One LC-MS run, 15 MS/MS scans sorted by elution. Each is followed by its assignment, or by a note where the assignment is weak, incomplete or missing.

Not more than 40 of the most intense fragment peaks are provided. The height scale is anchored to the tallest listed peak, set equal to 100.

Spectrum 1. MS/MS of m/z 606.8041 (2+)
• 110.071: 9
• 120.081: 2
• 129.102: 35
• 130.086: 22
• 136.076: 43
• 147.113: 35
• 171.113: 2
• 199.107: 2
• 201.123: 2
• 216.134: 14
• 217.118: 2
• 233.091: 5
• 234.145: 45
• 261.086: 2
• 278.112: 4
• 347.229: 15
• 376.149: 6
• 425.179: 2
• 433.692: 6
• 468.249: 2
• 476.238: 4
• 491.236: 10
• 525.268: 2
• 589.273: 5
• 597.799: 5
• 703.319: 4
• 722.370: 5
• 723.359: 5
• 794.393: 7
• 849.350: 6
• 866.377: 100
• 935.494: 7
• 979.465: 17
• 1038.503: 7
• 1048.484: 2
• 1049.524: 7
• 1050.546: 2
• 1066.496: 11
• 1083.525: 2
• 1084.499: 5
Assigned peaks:
* 147.113 = y1 +K
* 234.145 = y2 +S
* 347.229 = y3 +I
* 722.370 = y6 +PYD
* 935.494 = y8 +GR
* 468.249 = y8²⁺
* 525.268 = y9²⁺ +N
* 278.112 = b2 +YN
* 491.236 = b4 +GR
* 866.377 = b7 +PYD
* 433.692 = b7²⁺
* 979.465 = b8 +I
* 1066.496 = b9 +S
* 129.102 = y1-H2O
* 130.086 = y1-NH3
* 216.134 = y2-H2O
* 217.118 = y2-NH3
* 261.086 = b2-NH3
* 849.350 = b7-NH3
* 425.179 = b7-NH3²⁺
* 1048.484 = b9-H2O
* 1038.503 = a9
* 597.799 = precursor-H2O²⁺
* 201.123 = internal IS
* 376.149 = internal PYD
* 136.076 = immonium Y
Peptide matches:
1) YNGRPYDISK, secure, 99%
Calculated mass: 1211.5935 Da
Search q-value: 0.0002

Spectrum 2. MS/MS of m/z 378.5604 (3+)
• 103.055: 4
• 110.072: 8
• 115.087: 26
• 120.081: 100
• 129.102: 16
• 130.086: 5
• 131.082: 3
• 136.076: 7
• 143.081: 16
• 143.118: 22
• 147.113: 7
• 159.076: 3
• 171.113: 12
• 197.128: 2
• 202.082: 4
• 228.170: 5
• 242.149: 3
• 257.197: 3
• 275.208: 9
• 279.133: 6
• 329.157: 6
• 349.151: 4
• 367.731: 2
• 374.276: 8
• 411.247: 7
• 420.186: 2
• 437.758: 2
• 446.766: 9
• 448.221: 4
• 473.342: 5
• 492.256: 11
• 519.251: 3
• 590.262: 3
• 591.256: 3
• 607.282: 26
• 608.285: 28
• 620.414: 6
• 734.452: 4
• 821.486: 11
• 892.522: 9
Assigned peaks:
* 147.113 = y1 +K
* 275.208 = y2 +K
* 374.276 = y3 +V
* 473.342 = y4 +V
* 620.414 = y5 +F
* 734.452 = y6 +N
* 367.731 = y6²⁺
* 821.486 = y7 +S
* 411.247 = y7²⁺
* 892.522 = y8 +A
* 446.766 = y8²⁺
* 143.081 = b2 +AA
* 242.149 = b3 +V
* 129.102 = y1-H2O
* 130.086 = y1-NH3
* 257.197 = y2-H2O
* 437.758 = y8-H2O²⁺
* 115.087 = a2
* 131.082 = internal AS-CO
* 143.118 = internal AV-CO
* 159.076 = internal AS
* 171.113 = internal AV
* 202.082 = internal SN
* 228.170 = internal VK
* 349.151 = internal SNF
* 420.186 = internal ASNF
* 448.221 = internal SNFV
* 120.081 = immonium F
Peptide matches:
1) AAVASNFVVKK, secure, 99%
Calculated mass: 1132.6604 Da
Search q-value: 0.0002

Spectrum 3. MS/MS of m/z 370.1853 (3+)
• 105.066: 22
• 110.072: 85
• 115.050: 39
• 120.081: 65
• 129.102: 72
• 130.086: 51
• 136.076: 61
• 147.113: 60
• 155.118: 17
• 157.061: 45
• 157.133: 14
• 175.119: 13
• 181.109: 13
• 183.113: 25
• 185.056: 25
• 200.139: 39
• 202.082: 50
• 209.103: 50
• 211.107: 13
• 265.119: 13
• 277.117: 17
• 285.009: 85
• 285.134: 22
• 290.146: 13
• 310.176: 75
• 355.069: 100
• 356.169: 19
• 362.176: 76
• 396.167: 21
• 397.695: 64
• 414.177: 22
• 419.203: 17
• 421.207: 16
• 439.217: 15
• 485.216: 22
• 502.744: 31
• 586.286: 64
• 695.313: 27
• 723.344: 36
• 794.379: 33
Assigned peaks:
* 147.113 = y1 +K
* 310.176 = y2 +Y
* 439.217 = y3 +E
* 586.286 = y4 +F
* 723.344 = y5 +H
* 362.176 = y5²⁺
* 794.379 = y6 +A
* 397.695 = y6²⁺
* 202.082 = b2 +SN
* 129.102 = y1-H2O
* 130.086 = y1-NH3
* 421.207 = y3-H2O
* 211.107 = y3-H2O²⁺
* 285.134 = y4-NH3²⁺
* 502.744 = y8-NH3²⁺
* 185.056 = b2-NH3
* 181.109 = internal AH-CO
* 209.103 = internal AH
* 277.117 = internal FE
* 356.169 = internal AHF
* 396.167 = internal HFE-H2O
* 414.177 = internal HFE
* 485.216 = internal AHFE
* 110.072 = immonium H
* 120.081 = immonium F
* 136.076 = immonium Y
Peptide matches:
1) SNIAHFEYK, secure, 99%
Calculated mass: 1107.5349 Da
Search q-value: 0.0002

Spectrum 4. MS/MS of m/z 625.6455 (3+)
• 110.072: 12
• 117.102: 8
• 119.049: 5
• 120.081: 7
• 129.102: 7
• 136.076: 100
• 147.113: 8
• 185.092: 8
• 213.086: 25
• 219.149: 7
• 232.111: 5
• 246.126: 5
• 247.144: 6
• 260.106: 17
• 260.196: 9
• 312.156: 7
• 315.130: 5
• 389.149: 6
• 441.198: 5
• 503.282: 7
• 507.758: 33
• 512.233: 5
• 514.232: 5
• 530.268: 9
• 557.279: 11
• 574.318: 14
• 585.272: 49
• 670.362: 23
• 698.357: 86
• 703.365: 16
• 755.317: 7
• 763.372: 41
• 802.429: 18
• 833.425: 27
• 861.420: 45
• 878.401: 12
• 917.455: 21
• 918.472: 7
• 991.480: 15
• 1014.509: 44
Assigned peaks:
* 147.113 = y1 +K
* 260.196 = y2 +L
* 503.282 = y4 +NE
* 574.318 = y5 +A
* 703.365 = y6 +E
* 802.429 = y7 +V
* 917.455 = y8 +D
* 1014.509 = y9 +P
* 507.758 = y9²⁺
* 514.232 = b4
* 585.272 = b5 +A
* 698.357 = b6 +L
* 861.420 = b7 +Y
* 129.102 = y1-H2O
* 557.279 = a5
* 670.362 = a6
* 833.425 = a7
* 185.092 = internal PD-CO
* 213.086 = internal PD
* 312.156 = internal PDV
* 315.130 = internal ENA
* 441.198 = internal PDVE
* 512.233 = internal PDVEA
* 136.076 = immonium Y
Peptide matches:
1) NRENALYPDVEANELK, secure, 99%
Calculated mass: 1873.9170 Da
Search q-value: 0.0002

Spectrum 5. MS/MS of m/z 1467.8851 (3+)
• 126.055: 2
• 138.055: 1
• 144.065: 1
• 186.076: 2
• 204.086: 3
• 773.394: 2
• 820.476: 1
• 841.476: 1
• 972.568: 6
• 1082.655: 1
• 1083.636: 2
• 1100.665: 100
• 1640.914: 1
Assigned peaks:
* 1100.665 = b19²⁺
Peptide matches:
1) QLISNLKTIIC[+57.0215]YKTLLIALIVTFMILIILNLVILVC[+57.0215]SK, uncertain, 60%
2) something unlisted, uncertain, 40%

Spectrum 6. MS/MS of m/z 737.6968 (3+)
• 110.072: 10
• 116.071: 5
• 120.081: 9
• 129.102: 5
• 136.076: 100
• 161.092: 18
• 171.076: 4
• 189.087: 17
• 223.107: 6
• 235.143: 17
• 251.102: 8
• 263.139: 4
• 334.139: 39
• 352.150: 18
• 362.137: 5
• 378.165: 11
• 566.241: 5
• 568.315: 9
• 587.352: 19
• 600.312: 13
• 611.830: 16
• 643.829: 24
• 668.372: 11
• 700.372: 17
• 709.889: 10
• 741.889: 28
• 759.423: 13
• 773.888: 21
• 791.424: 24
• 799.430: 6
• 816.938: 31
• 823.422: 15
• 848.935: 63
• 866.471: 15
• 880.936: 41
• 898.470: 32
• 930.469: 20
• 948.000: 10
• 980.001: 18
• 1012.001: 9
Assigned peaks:
* 587.352 = y5
* 799.430 = y7 +PD
* 600.312 = y10²⁺ +PM[+15.9949]R
* 643.829 = y11²⁺ +S
* 700.372 = y12²⁺ +I
* 773.888 = y13²⁺ +M[+15.9949]
* 823.422 = y14²⁺ +V
* 880.936 = y15²⁺ +D
* 930.469 = y16²⁺ +V
* 1012.001 = y17²⁺ +Y
* 189.087 = b2 +TS
* 352.150 = b3 +Y
* 566.241 = b5 +VD
* 568.315 = y10-CH4SO²⁺
* 611.830 = y11-CH4SO²⁺
* 668.372 = y12-CH4SO²⁺
* 741.889 = y13-CH4SO²⁺
* 791.424 = y14-CH4SO²⁺
* 848.935 = y15-CH4SO²⁺
* 898.470 = y16-CH4SO²⁺
* 980.001 = y17-CH4SO²⁺
* 171.076 = b2-H2O
* 334.139 = b3-H2O
* 161.092 = a2
* 223.107 = internal SY-CO
* 235.143 = internal YV-CO
* 251.102 = internal SY
* 263.139 = internal YV
* 362.137 = internal DVM[+15.9949]
* 378.165 = internal YVD
* 136.076 = immonium Y
Peptide matches:
1) TSYVDVM[+15.9949]ISPM[+15.9949]RPDLTTPR, secure, 99%
Calculated mass: 2210.0711 Da
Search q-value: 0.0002

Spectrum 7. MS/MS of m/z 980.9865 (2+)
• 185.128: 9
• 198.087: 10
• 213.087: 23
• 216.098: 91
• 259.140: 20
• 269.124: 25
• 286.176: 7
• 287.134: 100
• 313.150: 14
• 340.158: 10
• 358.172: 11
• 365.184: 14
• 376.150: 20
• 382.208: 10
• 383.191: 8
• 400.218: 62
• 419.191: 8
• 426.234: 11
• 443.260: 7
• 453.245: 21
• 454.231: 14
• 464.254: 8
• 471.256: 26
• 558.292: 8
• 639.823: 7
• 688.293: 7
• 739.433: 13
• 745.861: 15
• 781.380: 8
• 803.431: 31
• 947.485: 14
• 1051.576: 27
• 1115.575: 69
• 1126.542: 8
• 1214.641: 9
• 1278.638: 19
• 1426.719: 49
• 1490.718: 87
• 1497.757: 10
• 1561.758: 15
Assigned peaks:
* 365.184 = y3 +M[+15.9949]AK
* 464.254 = y4 +V
* 803.431 = y7 +PEL
* 947.485 = y9 +GS
* 1115.575 = y11 +PA
* 558.292 = y11²⁺
* 1278.638 = y12 +Y
* 639.823 = y12²⁺
* 1490.718 = y14 +PD
* 745.861 = y14²⁺
* 1561.758 = y15 +A
* 781.380 = y15²⁺
* 216.098 = b2 +NT
* 287.134 = b3 +A
* 400.218 = b4 +L
* 471.256 = b5 +A
* 739.433 = y7-CH4SO
* 1051.576 = y11-CH4SO
* 1214.641 = y12-CH4SO
* 1426.719 = y14-CH4SO
* 1497.757 = y15-CH4SO
* 198.087 = b2-H2O
* 269.124 = b3-H2O
* 382.208 = b4-H2O
* 383.191 = b4-NH3
* 453.245 = b5-H2O
* 454.231 = b5-NH3
* 259.140 = a3
* 443.260 = a5
* 185.128 = internal AL
* 213.087 = internal PD
* 286.176 = internal TAL
* 313.150 = internal PAGS
* 376.150 = internal PDY
Peptide matches:
1) NTALAPDYPAGSPELVM[+15.9949]AK, secure, 99%
Calculated mass: 1959.9612 Da
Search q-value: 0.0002

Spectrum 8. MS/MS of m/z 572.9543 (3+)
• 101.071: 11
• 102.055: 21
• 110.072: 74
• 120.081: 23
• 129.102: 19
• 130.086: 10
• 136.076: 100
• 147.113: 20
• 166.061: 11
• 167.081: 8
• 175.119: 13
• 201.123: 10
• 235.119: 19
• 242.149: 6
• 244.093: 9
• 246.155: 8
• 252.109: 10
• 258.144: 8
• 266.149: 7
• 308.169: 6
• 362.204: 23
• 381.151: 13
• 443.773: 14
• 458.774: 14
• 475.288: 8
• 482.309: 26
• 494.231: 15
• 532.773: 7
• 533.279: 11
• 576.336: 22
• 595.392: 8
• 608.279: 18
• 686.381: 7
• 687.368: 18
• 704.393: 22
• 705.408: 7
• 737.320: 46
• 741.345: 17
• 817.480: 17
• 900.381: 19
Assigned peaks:
* 147.113 = y1 +K
* 362.204 = y3 +SQ
* 475.288 = y4 +L
* 576.336 = y5 +T
* 704.393 = y6 +Q
* 817.480 = y7 +L
* 252.109 = b2 +HN
* 381.151 = b3 +E
* 494.231 = b4 +I
* 608.279 = b5 +N
* 737.320 = b6 +E
* 900.381 = b7 +Y
* 129.102 = y1-H2O
* 130.086 = y1-NH3
* 258.144 = y2-NH3
* 686.381 = y6-H2O
* 687.368 = y6-NH3
* 201.123 = internal LS
* 242.149 = internal LQ
* 244.093 = internal NE
* 101.071 = immonium Q
* 102.055 = immonium E
* 110.072 = immonium H
* 136.076 = immonium Y
Peptide matches:
1) HNEINEYLQTLSQK, secure, 99%
Calculated mass: 1715.8479 Da
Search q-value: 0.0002

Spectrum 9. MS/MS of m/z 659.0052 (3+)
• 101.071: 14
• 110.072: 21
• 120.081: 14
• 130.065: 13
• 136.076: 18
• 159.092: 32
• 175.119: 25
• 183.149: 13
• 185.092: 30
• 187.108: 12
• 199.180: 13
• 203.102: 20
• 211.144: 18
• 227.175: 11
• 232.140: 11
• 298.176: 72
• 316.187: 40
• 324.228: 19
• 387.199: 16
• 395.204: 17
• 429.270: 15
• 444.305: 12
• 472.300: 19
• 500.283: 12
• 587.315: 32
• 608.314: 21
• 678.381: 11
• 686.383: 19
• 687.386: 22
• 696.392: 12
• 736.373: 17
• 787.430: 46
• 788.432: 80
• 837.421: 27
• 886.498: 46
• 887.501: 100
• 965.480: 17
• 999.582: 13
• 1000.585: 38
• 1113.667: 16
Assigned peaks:
* 175.119 = y1 +R
* 232.140 = y2 +G
* 395.204 = y3 +Y
* 608.314 = y5 +NV
* 736.373 = y6 +Q
* 837.421 = y7 +T
* 965.480 = y8 +Q
* 211.144 = b2 +LP
* 696.392 = b7
* 678.381 = b7-H2O
* 183.149 = a2
* 101.071 = immonium Q
* 136.076 = immonium Y
* 159.092 = immonium W
Peptide matches:
1) LPVVDATWQQTQNVYGR, secure, 99%
Calculated mass: 1973.9959 Da
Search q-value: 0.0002
Another precursor seems to contribute: TTLIVTVSLPDR (2+, m/z 657.88): b2 203.102, b3 316.187, y3 387.199, b4 429.270, y4 500.283, y5 587.315, y6 686.383, y7 787.430, y8 886.498, y9 999.582

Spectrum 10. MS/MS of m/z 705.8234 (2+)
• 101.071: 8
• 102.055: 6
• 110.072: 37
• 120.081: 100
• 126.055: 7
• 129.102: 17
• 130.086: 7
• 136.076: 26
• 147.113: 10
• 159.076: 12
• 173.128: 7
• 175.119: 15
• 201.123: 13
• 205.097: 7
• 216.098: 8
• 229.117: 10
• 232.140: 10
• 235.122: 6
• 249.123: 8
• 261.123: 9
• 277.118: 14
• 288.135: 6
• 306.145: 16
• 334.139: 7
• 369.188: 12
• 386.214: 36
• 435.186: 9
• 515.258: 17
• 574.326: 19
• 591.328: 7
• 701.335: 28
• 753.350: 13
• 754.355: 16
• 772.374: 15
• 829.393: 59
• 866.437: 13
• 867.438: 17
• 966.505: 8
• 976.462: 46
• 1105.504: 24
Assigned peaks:
* 175.119 = y1 +R
* 386.214 = y3 +PN
* 515.258 = y4 +E
* 701.335 = y5 +W
* 772.374 = y6 +A
* 829.393 = y7 +G
* 976.462 = y8 +F
* 1105.504 = y9 +E
* 159.076 = b2 +TG
* 306.145 = b3 +F
* 435.186 = b4 +E
* 369.188 = y3-NH3
* 754.355 = y6-H2O
* 288.135 = b3-H2O
* 205.097 = internal GF
* 249.123 = internal FE-CO
* 277.118 = internal FE
* 334.139 = internal GFE
* 102.055 = immonium E
* 120.081 = immonium F
Peptide matches:
1) TGFEFGAWEPNR, secure, 99%
Calculated mass: 1409.6364 Da
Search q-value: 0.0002

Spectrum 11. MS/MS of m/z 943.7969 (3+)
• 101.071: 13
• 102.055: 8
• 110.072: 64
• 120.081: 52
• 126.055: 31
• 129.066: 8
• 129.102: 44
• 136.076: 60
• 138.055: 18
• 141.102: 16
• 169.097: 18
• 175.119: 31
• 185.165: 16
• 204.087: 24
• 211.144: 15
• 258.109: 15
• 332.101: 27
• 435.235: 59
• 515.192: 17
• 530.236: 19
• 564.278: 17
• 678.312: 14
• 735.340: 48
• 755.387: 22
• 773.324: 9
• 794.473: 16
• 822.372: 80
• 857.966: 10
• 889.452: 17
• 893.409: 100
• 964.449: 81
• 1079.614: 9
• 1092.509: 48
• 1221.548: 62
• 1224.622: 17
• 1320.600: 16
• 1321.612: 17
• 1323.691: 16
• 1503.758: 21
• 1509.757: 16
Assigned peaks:
* 175.119 = y1 +R
* 435.235 = y3 +PY
* 564.278 = y4 +E
* 678.312 = y5 +N
* 735.340 = y6 +G
* 822.372 = y7 +S
* 893.409 = y8 +A
* 964.449 = y9 +A
* 1092.509 = y10 +Q
* 1221.548 = y11 +E
* 1320.600 = y12 +V
* 332.101 = b3 +GNC[+57.0215]
* 530.236 = b5 +VV
* 773.324 = b7 +NE
* 1224.622 = b11
* 1323.691 = b12 +V
* 1509.757 = b14 +DA
* 755.387 = b14²⁺
* 211.144 = internal PI
* 258.109 = internal EQ
* 101.071 = immonium Q
* 102.055 = immonium E
* 136.076 = immonium Y
* 1321.612 = y12 M+1
Peptide matches:
1) GNC[+57.0215]VVNEKPILVDAVEQAASGNEPYR, secure, 99%
Calculated mass: 2828.3763 Da
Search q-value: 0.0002

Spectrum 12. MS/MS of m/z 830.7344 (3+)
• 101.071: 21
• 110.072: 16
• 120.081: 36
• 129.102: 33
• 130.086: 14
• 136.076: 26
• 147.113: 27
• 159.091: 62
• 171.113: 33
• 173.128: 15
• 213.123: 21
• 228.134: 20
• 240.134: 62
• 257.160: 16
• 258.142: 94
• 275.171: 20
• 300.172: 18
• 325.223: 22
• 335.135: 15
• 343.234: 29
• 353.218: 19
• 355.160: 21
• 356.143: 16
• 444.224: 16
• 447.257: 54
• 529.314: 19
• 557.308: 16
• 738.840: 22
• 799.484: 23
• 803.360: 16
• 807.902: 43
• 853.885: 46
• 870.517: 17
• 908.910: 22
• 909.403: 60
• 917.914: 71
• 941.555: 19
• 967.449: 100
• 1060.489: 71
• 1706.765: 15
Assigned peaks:
* 147.113 = y1 +K
* 275.171 = y2 +Q
* 447.257 = y4 +TA
* 738.840 = y12²⁺
* 803.360 = y13²⁺ +E
* 1706.765 = y14 +T
* 853.885 = y14²⁺
* 917.914 = y15²⁺ +Q
* 967.449 = y16²⁺ +V
* 1060.489 = y17²⁺ +W
* 171.113 = b2 +LG
* 258.142 = b3 +S
* 557.308 = b5 +LW
* 129.102 = y1-H2O
* 130.086 = y1-NH3
* 257.160 = y2-H2O
* 908.910 = y15-H2O²⁺
* 909.403 = y15-NH3²⁺
* 240.134 = b3-H2O
* 353.218 = b4-H2O
* 529.314 = a5
* 228.134 = internal VQ
* 300.172 = internal LW
* 444.224 = internal GSLW
* 101.071 = immonium Q
* 120.081 = immonium F
* 136.076 = immonium Y
* 159.091 = immonium W
Peptide matches:
1) LGSLWVQTEGYEDRFFDTAQK, secure, 99%
Calculated mass: 2489.1863 Da
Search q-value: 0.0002

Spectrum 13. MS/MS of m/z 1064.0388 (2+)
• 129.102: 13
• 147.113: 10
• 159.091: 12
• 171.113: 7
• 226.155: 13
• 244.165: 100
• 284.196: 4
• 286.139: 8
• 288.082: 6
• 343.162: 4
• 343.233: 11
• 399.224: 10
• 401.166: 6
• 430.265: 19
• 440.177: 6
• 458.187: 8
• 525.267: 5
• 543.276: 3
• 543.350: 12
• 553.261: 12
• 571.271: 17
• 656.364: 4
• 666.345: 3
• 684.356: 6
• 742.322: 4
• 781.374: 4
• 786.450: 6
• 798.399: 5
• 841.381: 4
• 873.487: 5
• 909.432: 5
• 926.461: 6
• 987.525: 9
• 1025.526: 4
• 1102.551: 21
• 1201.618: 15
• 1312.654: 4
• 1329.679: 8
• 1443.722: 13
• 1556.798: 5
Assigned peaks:
* 147.113 = y1 +K
* 244.165 = y2 +P
* 343.233 = y3 +V
* 430.265 = y4 +S
* 543.350 = y5 +L
* 786.450 = y7 +GW
* 873.487 = y8 +S
* 987.525 = y9 +N
* 1102.551 = y10 +D
* 1201.618 = y11 +V
* 1329.679 = y12 +Q
* 1443.722 = y13 +N
* 1556.798 = y14 +L
* 171.113 = b2 +LG
* 284.196 = b3 +L
* 399.224 = b4 +D
* 571.271 = b6 +GD
* 684.356 = b7 +L
* 798.399 = b8 +N
* 926.461 = b9 +Q
* 1025.526 = b10 +V
* 129.102 = y1-H2O
* 226.155 = y2-H2O
* 1312.654 = y12-NH3
* 553.261 = b6-H2O
* 666.345 = b7-H2O
* 781.374 = b8-NH3
* 909.432 = b9-NH3
* 543.276 = a6
* 656.364 = a7
* 286.139 = internal GLD
* 288.082 = internal DGD
* 343.162 = internal DLN
* 401.166 = internal LDGD
* 159.091 = immonium W
Peptide matches:
1) LGLDGDLNQVDNSGWLSVPK, secure, 99%
Calculated mass: 2126.0644 Da
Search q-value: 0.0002

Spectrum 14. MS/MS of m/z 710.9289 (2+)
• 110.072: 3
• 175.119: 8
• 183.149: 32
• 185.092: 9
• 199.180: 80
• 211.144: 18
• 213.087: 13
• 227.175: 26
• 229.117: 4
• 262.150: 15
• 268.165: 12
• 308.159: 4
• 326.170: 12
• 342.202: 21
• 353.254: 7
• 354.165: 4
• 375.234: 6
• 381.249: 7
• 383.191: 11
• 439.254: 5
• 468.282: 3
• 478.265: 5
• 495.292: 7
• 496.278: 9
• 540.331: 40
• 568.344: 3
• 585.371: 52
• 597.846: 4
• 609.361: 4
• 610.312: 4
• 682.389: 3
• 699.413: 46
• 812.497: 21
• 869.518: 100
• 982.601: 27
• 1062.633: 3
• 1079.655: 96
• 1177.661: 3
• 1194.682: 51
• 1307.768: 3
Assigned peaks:
* 175.119 = y1 +R
* 262.150 = y2 +S
* 375.234 = y3 +I
* 585.371 = y5 +PL
* 699.413 = y6 +N
* 812.497 = y7 +L
* 869.518 = y8 +G
* 982.601 = y9 +L
* 1079.655 = y10 +P
* 540.331 = y10²⁺
* 1194.682 = y11 +D
* 597.846 = y11²⁺
* 1307.768 = y12 +I
* 227.175 = b2 +II
* 342.202 = b3 +D
* 439.254 = b4 +P
* 609.361 = b6 +LG
* 568.344 = y5-NH3
* 682.389 = y6-NH3
* 1062.633 = y10-NH3
* 1177.661 = y11-NH3
* 199.180 = a2
* 183.149 = internal PL-CO
* 185.092 = internal DP-CO
* 211.144 = internal PL
* 213.087 = internal DP
* 229.117 = internal ID
* 268.165 = internal PLG
* 326.170 = internal IDP
* 381.249 = internal PLGL
* 383.191 = internal DPLG
* 495.292 = internal PLGLN
Peptide matches:
1) IIDPLGLNPLISR, secure, 99%
Calculated mass: 1419.8449 Da
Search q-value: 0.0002

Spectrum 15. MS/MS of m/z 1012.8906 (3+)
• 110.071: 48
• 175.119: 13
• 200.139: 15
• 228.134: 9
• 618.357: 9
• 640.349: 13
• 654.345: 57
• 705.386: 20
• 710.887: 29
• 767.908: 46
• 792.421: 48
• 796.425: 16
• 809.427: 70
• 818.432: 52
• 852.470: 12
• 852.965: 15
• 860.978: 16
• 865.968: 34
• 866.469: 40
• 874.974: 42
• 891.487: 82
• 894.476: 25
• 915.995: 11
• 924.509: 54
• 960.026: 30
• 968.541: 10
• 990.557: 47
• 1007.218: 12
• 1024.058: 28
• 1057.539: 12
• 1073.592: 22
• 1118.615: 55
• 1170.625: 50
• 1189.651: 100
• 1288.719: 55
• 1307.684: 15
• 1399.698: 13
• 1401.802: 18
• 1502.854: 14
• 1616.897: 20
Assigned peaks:
* 175.119 = y1 +R
* 618.357 = y6
* 705.386 = y7 +S
* 792.421 = y8 +S
* 891.487 = y9 +V
* 990.557 = y10 +V
* 1118.615 = y11 +Q
* 1189.651 = y12 +A
* 1288.719 = y13 +V
* 1401.802 = y14 +L
* 1502.854 = y15 +T
* 1616.897 = y16 +N
* 228.134 = b2 +NL
* 894.476 = b8
* 1057.539 = b9 +Y
* 1170.625 = b10 +I
* 1307.684 = b11 +H
* 654.345 = b11²⁺
* 710.887 = b12²⁺ +L
* 767.908 = b13²⁺ +N
* 818.432 = b14²⁺ +T
* 874.974 = b15²⁺ +L
* 924.509 = b16²⁺ +V
* 960.026 = b17²⁺ +A
* 1024.058 = b18²⁺ +Q
* 1073.592 = b19²⁺ +V
* 809.427 = b14-H2O²⁺
* 865.968 = b15-H2O²⁺
* 866.469 = b15-NH3²⁺
* 915.995 = b16-NH3²⁺
* 200.139 = a2
* 1007.218 = precursor-NH3³⁺
* 110.071 = immonium H
Peptide matches:
1) NLQIGRPDYIHLNTLVAQVVSSATASLR, secure, 99%
Calculated mass: 3035.6516 Da
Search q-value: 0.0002

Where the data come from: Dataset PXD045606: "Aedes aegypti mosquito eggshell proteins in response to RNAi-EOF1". The sample originates from Aedes aegypti aegypti. Sample details: material: eggshell from mature ovarian follicles; extract: 6 M guanidine hydrochloride extraction, gel band; time: 4 days after blood meal. The peptides come from proteins digested with trypsin. Instrument used: Q Exactive Plus.